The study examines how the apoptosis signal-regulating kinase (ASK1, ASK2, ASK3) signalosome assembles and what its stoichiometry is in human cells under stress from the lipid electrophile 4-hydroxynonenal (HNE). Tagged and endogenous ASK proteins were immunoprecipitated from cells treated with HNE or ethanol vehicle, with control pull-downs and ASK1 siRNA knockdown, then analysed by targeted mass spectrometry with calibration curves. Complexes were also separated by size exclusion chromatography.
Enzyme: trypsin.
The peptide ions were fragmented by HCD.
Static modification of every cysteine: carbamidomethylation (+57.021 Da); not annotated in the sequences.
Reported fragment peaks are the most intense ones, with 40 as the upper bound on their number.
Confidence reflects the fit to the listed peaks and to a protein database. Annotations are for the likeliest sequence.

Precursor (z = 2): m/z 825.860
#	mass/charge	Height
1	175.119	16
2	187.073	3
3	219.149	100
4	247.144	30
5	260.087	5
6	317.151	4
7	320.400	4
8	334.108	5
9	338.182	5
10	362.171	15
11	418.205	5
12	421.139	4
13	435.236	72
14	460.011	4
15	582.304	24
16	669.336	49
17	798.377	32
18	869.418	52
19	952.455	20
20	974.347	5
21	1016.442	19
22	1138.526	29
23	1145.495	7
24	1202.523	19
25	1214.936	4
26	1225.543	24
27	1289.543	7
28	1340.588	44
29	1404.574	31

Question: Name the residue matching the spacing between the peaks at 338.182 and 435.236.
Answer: Delta = 97.054; match: proline (P) (residue mass 97.053).

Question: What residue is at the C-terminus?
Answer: Arginine, symbol R.

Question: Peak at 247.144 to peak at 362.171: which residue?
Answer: The step is 115.027; aspartate (D) has residue mass 115.027 and matches it.

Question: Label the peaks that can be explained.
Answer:
* 175.119 = y(1)+
* 187.073 = GE internal
* 219.149 = a(2)+
* 247.144 = b(2)+
* 260.087 = DSG internal
* 334.108 = GEM[Oxidation] internal
* 338.182 = y(2)+
* 362.171 = b(3)+
* 418.205 = y(3)-NH3+
* 421.139 = SGEM[Oxidation] internal
* 435.236 = y(3)+
* 582.304 = y(4)+
* 669.336 = y(5)+
* 798.377 = y(6)+
* 869.418 = y(7)+
* 952.455 = y(8)-CH4SO+
* 1016.442 = y(8)+
* 1145.495 = y(9)+
* 1202.523 = y(10)+
* 1225.543 = y(11)-CH4SO+
* 1289.543 = y(11)+
* 1404.574 = y(12)+

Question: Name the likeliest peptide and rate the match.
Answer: FVDSGEM[Oxidation]AESFPYR, probable